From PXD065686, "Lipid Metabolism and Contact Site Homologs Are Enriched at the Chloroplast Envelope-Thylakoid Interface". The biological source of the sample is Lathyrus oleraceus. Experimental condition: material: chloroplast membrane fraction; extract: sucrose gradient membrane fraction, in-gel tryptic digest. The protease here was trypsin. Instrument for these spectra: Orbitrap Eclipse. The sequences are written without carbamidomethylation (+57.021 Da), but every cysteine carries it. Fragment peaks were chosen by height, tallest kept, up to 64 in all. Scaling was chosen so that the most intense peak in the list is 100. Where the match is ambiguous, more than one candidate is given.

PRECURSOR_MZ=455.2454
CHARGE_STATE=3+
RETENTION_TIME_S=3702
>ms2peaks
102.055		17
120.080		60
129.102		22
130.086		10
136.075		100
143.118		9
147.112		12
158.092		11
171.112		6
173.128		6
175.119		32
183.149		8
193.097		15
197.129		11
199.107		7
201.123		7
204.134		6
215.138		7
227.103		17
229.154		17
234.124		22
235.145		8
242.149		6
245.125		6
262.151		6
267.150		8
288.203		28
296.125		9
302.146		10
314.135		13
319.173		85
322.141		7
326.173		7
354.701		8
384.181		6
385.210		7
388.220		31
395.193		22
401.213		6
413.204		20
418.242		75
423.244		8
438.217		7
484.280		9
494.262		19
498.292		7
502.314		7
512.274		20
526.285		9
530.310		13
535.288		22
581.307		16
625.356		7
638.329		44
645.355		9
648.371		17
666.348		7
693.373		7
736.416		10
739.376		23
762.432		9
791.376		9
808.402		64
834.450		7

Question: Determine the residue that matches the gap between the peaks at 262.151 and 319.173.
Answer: gap=57.022; residue=glycine (G); residue mass=57.021

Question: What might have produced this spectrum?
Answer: VPESVLTGYVGSR, very high, 99%

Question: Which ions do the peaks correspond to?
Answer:
102.055 → Imm-E
136.075 → Imm-Y
158.092 → y1-NH3
175.119 → y1
197.129 → b2
199.107 → PE-CO internal
215.138 → LT internal
227.103 → PE internal
245.125 → y2-NH3
262.151 → y2
296.125 → PES-H2O internal
302.146 → y3-NH3
314.135 → PES internal
319.173 → y3
322.141 → TGY internal
326.173 → b3
385.210 → a4
395.193 → b4-H2O
401.213 → y4-NH3
413.204 → b4
418.242 → y4
484.280 → a5
494.262 → b5-H2O
512.274 → b5
526.285 → PESVL internal
581.307 → y5
625.356 → b6
638.329 → y6
739.376 → y7
834.450 → y8-H2O

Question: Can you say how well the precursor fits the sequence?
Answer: The calculated m/z equals 455.2454; accordingly, the error equals 0.0 ppm.

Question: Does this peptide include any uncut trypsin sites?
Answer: No site was missed.

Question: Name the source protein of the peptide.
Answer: peptidylprolyl isomerase (KIW84_020261, A0A9D5B8B1, Pisum sativum), residues 135 to 147.

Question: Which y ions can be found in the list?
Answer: y1, y2, y3, y4, y5, y6 and y7.